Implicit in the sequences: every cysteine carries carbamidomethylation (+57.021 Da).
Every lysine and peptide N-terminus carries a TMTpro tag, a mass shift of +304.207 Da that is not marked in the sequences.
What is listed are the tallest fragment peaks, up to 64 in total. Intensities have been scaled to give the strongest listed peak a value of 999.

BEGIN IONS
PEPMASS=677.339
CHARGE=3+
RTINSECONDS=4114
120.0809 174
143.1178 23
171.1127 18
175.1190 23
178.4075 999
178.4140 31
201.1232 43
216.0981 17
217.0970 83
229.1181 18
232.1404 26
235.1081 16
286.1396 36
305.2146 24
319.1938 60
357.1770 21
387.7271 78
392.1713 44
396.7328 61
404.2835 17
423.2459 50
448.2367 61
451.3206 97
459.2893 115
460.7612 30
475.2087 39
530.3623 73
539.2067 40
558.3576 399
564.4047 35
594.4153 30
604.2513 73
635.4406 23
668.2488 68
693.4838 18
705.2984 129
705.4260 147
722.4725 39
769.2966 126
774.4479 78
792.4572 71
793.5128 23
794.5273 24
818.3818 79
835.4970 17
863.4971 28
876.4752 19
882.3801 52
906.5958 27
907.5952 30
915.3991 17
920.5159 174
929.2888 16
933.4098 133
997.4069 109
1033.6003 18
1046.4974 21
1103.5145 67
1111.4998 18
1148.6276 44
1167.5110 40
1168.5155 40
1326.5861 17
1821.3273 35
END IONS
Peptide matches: {"PGVFSAGLDLTEM(ox)CGR": "very high, 99%"}
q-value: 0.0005
Peak identities:
y1: 175.12
y2: 232.14
y3: 392.17
y4: 539.21
y5: 668.25
y6: 769.30
y7: 882.38
y8: 997.41
y10: 1167.51
b2: 459.29
b3: 558.36
b4: 705.43
b5: 792.46
b6: 863.50
b7: 920.52
b8: 1033.60
b9: 1148.63
y4-64: 475.21
y5-64: 604.25
y6-64: 705.30
y7-64: 818.38
y8-64: 933.41
y9-64: 1046.50
y10-64: 1103.51
b5-18: 774.45
a3: 530.36
a6: 835.50
int(GL-28): 143.12
int(GL): 171.11
int(LD-28): 201.12
int(SAG): 216.10
int(FS-18): 217.10
int(LD): 229.12
int(FS): 235.11
int(GLD): 286.14
int(AGLD): 357.18
F immonium: 120.08
tag ion: 305.21
y10 isotope: 1168.52

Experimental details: The sample comes from Homo sapiens. Sample details: strain: HCT116; material: cell lysate; extract: soluble fraction after 48-58 °C heat gradient; multiplexed treatments: water control, O-acetyl-ADP-ribose, ADP-ribose, nicotinamide, NAD, AMP (1 mM each). Enzyme used for proteolysis: trypsin. The fragmentation method was HCD, and the measurements were made on Orbitrap Fusion Lumos.